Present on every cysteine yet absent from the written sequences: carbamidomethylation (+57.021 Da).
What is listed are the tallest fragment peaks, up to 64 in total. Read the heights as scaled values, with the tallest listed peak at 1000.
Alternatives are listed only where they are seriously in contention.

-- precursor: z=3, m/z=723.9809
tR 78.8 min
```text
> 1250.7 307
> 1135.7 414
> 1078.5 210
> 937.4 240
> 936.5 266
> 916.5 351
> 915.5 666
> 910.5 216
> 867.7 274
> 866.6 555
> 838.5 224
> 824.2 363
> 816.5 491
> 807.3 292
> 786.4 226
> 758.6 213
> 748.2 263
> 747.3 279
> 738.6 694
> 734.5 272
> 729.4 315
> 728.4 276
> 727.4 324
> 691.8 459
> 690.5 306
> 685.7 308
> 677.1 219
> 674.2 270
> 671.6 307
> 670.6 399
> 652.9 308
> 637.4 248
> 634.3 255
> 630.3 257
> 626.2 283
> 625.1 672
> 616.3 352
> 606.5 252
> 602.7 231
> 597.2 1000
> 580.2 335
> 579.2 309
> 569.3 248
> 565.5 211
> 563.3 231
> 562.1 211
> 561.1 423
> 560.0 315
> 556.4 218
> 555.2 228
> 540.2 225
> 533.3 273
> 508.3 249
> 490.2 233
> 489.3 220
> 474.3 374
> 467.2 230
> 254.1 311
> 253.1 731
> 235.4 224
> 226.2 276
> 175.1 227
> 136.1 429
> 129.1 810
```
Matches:
- DHNDDPKDGYVS(+79.97)GSEISVR (fairly high)
Error: +9.1 ppm
Cleavages seen: 8 of 18
From protein: Nucleoporin NUP159 (NUP159, P40477)
Position in protein: 929-947
Order taken from the database: N3-D5, P6-Y10, V11-S12, S14-E15, I16-V18
Peak annotations:
175.1,y1 +R
474.3,y4 +ISV
690.5,y6 +SE
747.3,y7 +G
685.7,y18+++
253.1,b2 +DH
597.2,b5 +NDD
579.2,b10++
816.5,y8-H3PO4
1078.5,y10-H3PO4
910.5,y17-H3PO4++
738.6,y14-H3PO4++ or y13++
136.1,imm Y

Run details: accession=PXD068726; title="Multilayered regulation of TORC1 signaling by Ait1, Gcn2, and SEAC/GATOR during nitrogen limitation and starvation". The sample under study is from Saccharomyces cerevisiae. Proteins were cut into peptides with trypsin. Spectra were acquired on Orbitrap Fusion Lumos. MS2 resolution: low (0.5 m/z tolerance).